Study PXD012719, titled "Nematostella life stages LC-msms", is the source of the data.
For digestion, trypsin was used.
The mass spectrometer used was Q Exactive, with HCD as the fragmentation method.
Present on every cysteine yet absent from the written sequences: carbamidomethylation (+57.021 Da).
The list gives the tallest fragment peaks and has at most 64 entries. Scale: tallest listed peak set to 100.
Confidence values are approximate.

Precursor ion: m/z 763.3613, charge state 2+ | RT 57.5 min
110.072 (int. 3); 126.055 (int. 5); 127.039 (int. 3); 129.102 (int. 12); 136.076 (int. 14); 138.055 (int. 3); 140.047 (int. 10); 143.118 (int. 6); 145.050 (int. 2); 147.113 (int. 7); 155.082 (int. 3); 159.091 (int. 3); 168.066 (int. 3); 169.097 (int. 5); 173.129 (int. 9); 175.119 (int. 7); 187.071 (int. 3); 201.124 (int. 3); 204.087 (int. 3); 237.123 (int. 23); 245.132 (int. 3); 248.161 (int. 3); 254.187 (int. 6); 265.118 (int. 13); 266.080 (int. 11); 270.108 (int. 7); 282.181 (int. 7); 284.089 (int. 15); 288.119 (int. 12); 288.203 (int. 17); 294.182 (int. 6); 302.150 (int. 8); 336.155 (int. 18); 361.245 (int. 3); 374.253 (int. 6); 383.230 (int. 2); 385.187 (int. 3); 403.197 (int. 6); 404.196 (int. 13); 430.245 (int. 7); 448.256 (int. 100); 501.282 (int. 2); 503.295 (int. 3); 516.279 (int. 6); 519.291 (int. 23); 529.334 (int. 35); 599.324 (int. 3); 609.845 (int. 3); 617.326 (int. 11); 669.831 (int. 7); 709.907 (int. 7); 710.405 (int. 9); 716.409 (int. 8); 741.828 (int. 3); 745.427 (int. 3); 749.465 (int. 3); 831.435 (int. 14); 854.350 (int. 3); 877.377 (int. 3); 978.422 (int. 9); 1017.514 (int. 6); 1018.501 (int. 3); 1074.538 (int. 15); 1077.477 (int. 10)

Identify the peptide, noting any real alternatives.
TYAIVTSEQEPCK
Assignment confidence: 99%

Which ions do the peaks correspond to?
129.10 -> y1-H2O; 136.08 -> imm Y; 147.11 -> y1; 237.12 -> a2; 265.12 -> b2; 336.16 -> b3; 404.20 -> y3; 877.38 -> y7; 978.42 -> y8; 1077.48 -> y9